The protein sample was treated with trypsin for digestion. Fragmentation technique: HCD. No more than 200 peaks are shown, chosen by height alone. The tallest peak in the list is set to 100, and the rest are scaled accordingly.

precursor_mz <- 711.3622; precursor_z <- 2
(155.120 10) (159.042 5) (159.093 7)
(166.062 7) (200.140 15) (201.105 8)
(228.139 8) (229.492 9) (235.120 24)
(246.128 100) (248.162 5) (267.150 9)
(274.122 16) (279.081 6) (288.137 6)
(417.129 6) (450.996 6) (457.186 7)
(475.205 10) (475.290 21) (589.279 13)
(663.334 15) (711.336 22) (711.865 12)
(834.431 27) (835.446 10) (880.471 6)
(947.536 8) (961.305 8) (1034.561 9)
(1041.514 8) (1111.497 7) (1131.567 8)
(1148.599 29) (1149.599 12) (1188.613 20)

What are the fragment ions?
248.16,y2
475.29,y4
834.43,y7
947.54,y8
1034.56,y9
1148.60,y10
274.12,b2
475.21,b4
1131.57,y10-NH3
457.19,b4-H2O
246.13,a2
1149.60,y10 isotope

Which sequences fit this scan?
1) C(+57.02)INSIDMINLTK	99%

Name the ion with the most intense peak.
That peak, m/z 246.128, is a2: the first 2 residues (CI), charge 1+, minus CO.